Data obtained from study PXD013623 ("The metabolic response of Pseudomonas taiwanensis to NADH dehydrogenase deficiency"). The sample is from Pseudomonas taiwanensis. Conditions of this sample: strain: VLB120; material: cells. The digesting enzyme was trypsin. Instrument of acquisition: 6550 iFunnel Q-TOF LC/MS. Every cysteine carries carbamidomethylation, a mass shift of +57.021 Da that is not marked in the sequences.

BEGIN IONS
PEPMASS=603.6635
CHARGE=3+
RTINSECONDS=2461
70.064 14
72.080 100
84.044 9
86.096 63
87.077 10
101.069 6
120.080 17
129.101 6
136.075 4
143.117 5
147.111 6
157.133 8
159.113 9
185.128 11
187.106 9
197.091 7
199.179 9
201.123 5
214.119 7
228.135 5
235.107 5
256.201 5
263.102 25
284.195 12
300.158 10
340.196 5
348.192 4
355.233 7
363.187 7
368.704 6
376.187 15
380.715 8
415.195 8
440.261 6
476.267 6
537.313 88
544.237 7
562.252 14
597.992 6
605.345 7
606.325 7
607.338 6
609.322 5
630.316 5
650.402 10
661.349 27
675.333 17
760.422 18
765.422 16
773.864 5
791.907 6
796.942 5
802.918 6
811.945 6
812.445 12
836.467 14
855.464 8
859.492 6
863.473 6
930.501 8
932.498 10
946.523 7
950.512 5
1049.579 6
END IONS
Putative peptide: VSGGLHGVGVSVVNALSEK - confident
Formula: C78H133N23O26; Error: -5.8 ppm; Explained intensity: 45%; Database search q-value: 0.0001; From protein: DNA gyrase subunit B (gyrB, A0A7L9GJ24); Location: 113-131; Organism: Pseudomonas taiwanensis
Fragment annotation:
  72.080 immonium V
  84.044 immonium E-H2O
  86.096 immonium L/I
  129.101 y1-H2O
  147.111 y1
  159.113 a2
  187.106 b2
  214.119 int. GVG
  228.135 int. GGL
  363.187 y3
  380.715 y7++
  476.267 y4
  597.992 prec-NH3+++
  661.349 y6
  760.422 y7
  811.945 y17++
  812.445 y17++ 13C
  855.464 y18++
  859.492 y8
  863.473 b10
  932.498 b11-H2O
  946.523 y9
  950.512 b11
  1049.579 b12